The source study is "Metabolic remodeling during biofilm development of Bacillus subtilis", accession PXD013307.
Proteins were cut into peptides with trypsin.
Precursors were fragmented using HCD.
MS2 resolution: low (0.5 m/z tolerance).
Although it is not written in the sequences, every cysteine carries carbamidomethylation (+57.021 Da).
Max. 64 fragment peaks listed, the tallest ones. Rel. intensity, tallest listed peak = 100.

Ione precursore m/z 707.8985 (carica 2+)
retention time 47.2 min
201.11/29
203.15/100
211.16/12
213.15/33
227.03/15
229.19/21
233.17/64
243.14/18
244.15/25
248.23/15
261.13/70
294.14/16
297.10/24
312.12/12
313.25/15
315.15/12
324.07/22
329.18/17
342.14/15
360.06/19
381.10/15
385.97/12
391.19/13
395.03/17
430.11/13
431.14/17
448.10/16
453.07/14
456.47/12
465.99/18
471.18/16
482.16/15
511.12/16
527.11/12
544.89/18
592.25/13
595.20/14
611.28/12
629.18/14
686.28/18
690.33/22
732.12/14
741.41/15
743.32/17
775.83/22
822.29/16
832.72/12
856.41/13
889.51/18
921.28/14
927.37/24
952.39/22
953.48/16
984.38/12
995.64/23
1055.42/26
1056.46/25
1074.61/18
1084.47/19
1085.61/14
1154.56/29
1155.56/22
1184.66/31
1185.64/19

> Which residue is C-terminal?
Serine [S].

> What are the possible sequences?
FLVAVRPGLMQPS (0.99)

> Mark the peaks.
203.15: y2
233.17: a2
243.14: b2-H2O
261.13: b2
342.14: b3-H2O
360.06: b3
431.14: b4
686.28: b6
984.38: y9
1055.42: y10
1084.47: b10
1085.61: b10 M+1
1154.56: y11
1155.56: y11 M+1

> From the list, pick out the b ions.
b2, b3, b4, b6 and b10.